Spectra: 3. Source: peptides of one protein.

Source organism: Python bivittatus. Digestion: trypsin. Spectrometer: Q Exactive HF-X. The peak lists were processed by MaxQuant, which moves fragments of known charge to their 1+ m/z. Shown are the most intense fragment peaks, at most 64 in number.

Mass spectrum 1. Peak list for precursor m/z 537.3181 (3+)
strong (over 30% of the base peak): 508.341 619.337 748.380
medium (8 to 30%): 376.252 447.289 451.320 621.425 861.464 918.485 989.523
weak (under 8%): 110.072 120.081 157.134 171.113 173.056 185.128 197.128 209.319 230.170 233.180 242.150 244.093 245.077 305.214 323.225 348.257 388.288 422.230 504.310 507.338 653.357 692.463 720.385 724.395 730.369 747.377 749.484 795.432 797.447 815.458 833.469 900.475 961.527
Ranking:
  [+304.2071]-AAGDELGALGK[+304.2071] (prob. 0.99)
Annotation: internal-AL-28 (157.134), internal-LG (171.113), internal-GD (173.056), internal-AL (185.128), internal-LGA (242.150), internal-AGD (244.093), internal-DE (245.077), intact tag (305.214), a1 (348.257), b1 (376.252), b2 (447.289), y1 (451.320), b3 (504.310), y2 (508.341), b4 (619.337), y3 (621.425), y4 (692.463), a5 (720.385), b5-18 (730.369), b5 (748.380), y5 (749.484), a6 (833.469), b6 (861.464), b7-18 (900.475), b7 (918.485), a8 (961.527), b8 (989.523)

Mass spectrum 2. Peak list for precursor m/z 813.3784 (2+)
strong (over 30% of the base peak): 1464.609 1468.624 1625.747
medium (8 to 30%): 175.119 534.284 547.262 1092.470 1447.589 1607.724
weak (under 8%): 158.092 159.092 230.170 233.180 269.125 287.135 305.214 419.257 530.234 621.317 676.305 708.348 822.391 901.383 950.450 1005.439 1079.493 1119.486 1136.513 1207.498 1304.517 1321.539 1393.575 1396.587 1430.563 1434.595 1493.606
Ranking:
  [+304.2071]-NDSSNQEGWER (prob. 0.99)
Annotation: y1-17 (158.092), imm(W) (159.092), y1 (175.119), y2-17 (287.135), intact tag (305.214), b1 (419.257), y4-17 (530.234), b2 (534.284), y4 (547.262), b3 (621.317), y5 (676.305), b4 (708.348), b5 (822.391), y7-17 (901.383), b6 (950.450), y8 (1005.439), b7 (1079.493), y9 (1092.470), b8-17 (1119.486), b8 (1136.513), y10 (1207.498), p (1625.747)

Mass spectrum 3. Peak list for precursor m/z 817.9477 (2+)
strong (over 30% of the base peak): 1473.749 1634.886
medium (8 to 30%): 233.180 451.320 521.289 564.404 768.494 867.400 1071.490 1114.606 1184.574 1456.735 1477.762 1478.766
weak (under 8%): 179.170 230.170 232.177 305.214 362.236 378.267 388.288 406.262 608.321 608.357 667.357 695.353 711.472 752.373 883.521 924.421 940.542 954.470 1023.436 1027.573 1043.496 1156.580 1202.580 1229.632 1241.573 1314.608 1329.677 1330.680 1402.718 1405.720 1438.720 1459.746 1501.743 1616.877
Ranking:
  [+304.2071]-TDSSGDGFIK[+304.2071] (prob. 0.99)
Annotation: intact tag (305.214), a1 (378.267), b1 (406.262), y1 (451.320), b2 (521.289), y2 (564.404), b3 (608.321), a4 (667.357), b4 (695.353), y3 (711.472), b5 (752.373), y4 (768.494), b6 (867.400), y5 (883.521), b7 (924.421), y6 (940.542), y7 (1027.573), a8 (1043.496), b8 (1071.490), y8 (1114.606), a9 (1156.580), b9 (1184.574), y9 (1229.632), p (1634.886)

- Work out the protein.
  Nestin (NES, A0A9F2R6X5).